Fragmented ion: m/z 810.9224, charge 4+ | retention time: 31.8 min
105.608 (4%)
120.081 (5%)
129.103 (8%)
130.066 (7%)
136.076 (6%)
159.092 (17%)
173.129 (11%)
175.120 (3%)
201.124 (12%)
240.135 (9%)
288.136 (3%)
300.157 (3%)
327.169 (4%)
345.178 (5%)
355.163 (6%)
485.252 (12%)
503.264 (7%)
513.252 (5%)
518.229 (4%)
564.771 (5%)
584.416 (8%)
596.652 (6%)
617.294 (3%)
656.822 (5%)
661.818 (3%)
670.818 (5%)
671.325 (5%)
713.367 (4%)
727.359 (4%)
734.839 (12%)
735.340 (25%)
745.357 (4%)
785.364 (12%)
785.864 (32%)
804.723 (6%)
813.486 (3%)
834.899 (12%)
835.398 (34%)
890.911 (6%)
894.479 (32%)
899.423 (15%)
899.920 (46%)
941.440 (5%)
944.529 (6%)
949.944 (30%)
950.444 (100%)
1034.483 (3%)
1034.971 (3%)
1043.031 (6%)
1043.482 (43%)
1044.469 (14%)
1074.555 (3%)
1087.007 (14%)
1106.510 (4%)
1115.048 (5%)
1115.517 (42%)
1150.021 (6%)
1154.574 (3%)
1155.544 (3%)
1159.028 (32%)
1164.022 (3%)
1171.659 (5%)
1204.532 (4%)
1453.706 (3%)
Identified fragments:
imm(F): 120.08
y1-18: 129.10
imm(Y): 136.08
imm(W): 159.09
y5: 584.42
y16(3+): 596.65
b10-18(2+): 661.82
b10(2+): 670.82
b10(2+)+i: 671.33
b11(2+): 727.36
y7: 813.49
y16(2+): 894.48
y8: 944.53
y10: 1171.66
b11: 1453.71
Possible identities:
- FKNKEQDYTWIPAADYVQVMNDPVLKK, 60%
Measured neutral mass: 3239.660 Da

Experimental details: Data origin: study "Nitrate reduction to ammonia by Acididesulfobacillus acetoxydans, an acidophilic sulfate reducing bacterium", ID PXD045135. Sample species: Acididesulfobacillus acetoxydans. Sample conditions: strain: DSM 29876; material: cells; medium: anoxic basal medium with glycerol and yeast extract; time: mid-exponential phase; treatment: nitrate as electron acceptor (20 mM nitrate). The proteins underwent trypsin digestion. Spectra were acquired by HCD fragmentation; the instrument was Orbitrap Exploris 480.